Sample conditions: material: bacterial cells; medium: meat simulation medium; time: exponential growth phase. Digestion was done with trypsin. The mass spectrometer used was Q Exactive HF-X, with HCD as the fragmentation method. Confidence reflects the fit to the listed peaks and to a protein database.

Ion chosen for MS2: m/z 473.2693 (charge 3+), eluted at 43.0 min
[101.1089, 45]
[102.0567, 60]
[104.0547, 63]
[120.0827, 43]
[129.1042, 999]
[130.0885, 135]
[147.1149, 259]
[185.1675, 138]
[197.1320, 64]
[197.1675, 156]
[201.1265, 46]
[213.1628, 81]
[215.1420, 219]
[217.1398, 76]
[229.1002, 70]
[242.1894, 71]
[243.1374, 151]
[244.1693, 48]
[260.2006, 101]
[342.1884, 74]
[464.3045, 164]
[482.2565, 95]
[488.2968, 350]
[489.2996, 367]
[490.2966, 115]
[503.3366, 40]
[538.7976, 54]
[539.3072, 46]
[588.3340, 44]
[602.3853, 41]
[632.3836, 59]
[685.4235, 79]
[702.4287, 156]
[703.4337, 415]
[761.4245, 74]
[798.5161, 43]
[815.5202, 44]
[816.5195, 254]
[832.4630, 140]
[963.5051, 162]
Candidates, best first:
* LEVIMAEESLRK [confident]
Elemental formula: C61H108N16O20S
Monoisotopic mass: 1416.7647 Da
Matched intensity: 46%
Bonds covered: 8 of 11
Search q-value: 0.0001
Taxon: Carnobacterium divergens
Fragment assignments:
ion	m/z
y1	147.1149
y4	503.3366
y5	632.3836
y6	761.4245
y7	832.4630
y8	963.5051
y8²⁺	482.2565
y9²⁺	538.7976
y10²⁺	588.3340
b2	243.1374
y1-H2O	129.1042
y1-NH3	130.0885
a2	215.1420
Imm-K	101.1089
Imm-E	102.0567
Imm-M	104.0547